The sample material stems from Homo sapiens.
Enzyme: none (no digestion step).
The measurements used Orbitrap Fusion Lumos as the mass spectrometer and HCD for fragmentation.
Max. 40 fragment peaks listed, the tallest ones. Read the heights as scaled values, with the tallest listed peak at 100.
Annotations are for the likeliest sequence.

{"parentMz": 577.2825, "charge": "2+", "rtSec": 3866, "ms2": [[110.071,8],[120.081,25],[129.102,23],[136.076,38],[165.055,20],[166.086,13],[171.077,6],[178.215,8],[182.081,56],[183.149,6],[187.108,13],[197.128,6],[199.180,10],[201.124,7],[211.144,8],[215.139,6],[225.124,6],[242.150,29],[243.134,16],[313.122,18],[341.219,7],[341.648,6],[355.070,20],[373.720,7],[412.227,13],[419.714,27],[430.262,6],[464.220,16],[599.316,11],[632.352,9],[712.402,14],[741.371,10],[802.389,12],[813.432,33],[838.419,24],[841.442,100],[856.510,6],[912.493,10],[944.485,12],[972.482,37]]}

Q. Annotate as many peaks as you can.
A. y1 = 182.081; y2 = 313.122; b5 = 599.316; b6 = 712.402; b7 = 841.442; b8 = 972.482; a8 = 944.485; EL-CO internal = 215.139; EL-H2O internal = 225.124; EL internal = 243.134; imm. Y = 136.076

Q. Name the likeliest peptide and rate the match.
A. ALREELEMY
Chance of being right: 99%
Close rivals: n/a

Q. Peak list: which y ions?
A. y1 and y2.

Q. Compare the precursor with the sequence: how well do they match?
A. The calculated m/z equals 577.2815; accordingly, the error equals +1.7 ppm.

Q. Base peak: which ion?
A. m/z 841.442 is due to b7, that is, the first 7 residues (ALREELE), charge 1+.